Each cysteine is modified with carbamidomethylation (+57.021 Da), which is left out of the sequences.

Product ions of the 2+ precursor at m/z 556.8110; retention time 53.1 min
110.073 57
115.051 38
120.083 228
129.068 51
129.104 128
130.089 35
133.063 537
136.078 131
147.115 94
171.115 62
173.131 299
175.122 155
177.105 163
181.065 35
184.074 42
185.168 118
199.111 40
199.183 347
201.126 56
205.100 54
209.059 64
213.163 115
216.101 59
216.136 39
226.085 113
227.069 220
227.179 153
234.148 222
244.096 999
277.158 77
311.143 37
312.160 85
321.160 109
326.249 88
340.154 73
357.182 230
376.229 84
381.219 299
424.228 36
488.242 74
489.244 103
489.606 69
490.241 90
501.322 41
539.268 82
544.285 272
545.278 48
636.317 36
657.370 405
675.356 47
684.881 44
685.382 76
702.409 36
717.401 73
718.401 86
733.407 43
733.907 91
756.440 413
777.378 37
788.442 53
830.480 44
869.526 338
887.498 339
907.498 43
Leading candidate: DQLVLYFSK (0.99)
PTMs: none | Chemical formula: C53H81N11O15 | Monoisotopic mass: 1111.5914 Da | Cleavages seen: 7 of 8
Explained peaks:
110.073 57 unknown
115.051 38 unknown
120.083 228 imm(F)
129.068 51 unknown
129.104 128 y(1)-H2O
130.089 35 y(1)-NH3
133.063 537 unknown
136.078 131 imm(Y)
147.115 94 y(1)
171.115 62 unknown
173.131 299 unknown
175.122 155 unknown
177.105 163 unknown
181.065 35 unknown
184.074 42 unknown
185.168 118 internal LV-CO
199.111 40 unknown
199.183 347 unknown
201.126 56 unknown
205.100 54 unknown
209.059 64 unknown
213.163 115 internal LV
216.101 59 a(2)
216.136 39 y(2)-H2O
226.085 113 b(2)-H2O
227.069 220 b(2)-NH3
227.179 153 unknown
234.148 222 y(2)
244.096 999 b(2)
277.158 77 internal LY
311.143 37 internal YF
312.160 85 unknown
321.160 109 unknown
326.249 88 internal LVL
340.154 73 b(3)-NH3
357.182 230 b(3)
376.229 84 internal VLY
381.219 299 y(3)
424.228 36 internal LYF
488.242 74 unknown
489.244 103 unknown
489.606 69 unknown
490.241 90 unknown
501.322 41 unknown
539.268 82 unknown
544.285 272 y(4)
545.278 48 unknown
636.317 36 unknown
657.370 405 y(5)
675.356 47 unknown
684.881 44 unknown
685.382 76 unknown
702.409 36 unknown
717.401 73 unknown
718.401 86 unknown
733.407 43 unknown
733.907 91 unknown
756.440 413 y(6)
777.378 37 unknown
788.442 53 unknown
830.480 44 unknown
869.526 338 y(7)
887.498 339 unknown
907.498 43 unknown

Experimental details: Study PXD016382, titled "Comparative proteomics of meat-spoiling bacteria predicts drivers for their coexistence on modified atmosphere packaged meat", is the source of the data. Experimental condition: material: bacterial cells; medium: meat simulation medium; time: exponential growth phase. The peptides come from proteins digested with trypsin. Fragmentation was carried out by HCD, with Q Exactive HF-X as the instrument.